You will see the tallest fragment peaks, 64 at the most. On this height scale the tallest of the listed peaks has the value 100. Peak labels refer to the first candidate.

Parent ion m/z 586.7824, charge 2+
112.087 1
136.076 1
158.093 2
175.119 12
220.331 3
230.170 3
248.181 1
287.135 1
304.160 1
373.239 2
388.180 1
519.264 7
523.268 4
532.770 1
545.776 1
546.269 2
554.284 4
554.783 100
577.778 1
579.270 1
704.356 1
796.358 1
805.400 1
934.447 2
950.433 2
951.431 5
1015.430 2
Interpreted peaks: y1 at 175.119; y2 at 304.160; y6 at 796.358; y1-NH3 at 158.093; y2-NH3 at 287.135; y3-NH3 at 388.180; b4-CH4SO at 704.356; b5-CH4SO at 805.400; b6-CH4SO at 934.447; p-CH4SO++ at 554.783; p-H2O++ at 577.778; imm R-NH3 at 112.087; imm Y at 136.076; cleaved tag at 230.170
Top candidate: [TMT6plex]-M[Oxidation]NNYTER
Chance of being right: 80%
Other contenders: none

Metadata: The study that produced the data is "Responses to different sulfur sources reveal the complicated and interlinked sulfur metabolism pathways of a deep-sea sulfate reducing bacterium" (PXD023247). Sample: Oceanidesulfovibrio marinus. Recorded for this sample: run type: fraction series; strain: CS1; material: cells. The peptides result from digestion with trypsin. Acquisition: HCD on Q Exactive Plus.